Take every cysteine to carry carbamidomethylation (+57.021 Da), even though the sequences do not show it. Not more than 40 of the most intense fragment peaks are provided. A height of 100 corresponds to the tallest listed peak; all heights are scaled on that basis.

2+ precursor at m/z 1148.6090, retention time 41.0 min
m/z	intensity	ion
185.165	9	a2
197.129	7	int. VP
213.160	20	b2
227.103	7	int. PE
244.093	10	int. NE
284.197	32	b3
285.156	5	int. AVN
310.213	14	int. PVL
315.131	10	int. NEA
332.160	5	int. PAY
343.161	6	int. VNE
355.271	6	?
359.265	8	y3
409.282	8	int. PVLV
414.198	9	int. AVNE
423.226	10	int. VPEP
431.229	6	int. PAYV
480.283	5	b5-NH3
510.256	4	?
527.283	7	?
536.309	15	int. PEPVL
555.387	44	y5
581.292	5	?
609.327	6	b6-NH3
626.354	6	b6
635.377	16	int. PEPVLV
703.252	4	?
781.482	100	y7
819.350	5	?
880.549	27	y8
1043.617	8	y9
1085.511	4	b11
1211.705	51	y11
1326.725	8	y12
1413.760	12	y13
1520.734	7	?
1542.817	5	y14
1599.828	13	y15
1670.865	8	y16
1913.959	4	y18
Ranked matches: {"VLAVNEAGESDPAYVPEPVLVK": 0.99}
Chemical formula: C104H166N24O34
Precursor mass error: +1.6 ppm
Intensity explained: 93%
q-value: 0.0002
Measured neutral mass: 2295.203 Da

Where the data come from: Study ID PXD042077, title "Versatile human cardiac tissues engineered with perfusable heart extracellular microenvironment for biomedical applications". Sample source (organism): Sus scrofa domesticus. Porcine hearts decellularized and processed to ECM hydrogel; bottom-up proteomics digestion; LC-MS/MS on Q Exactive HF. Protease for the digest: trypsin. Note that the data were acquired on Q Exactive HF with HCD fragmentation.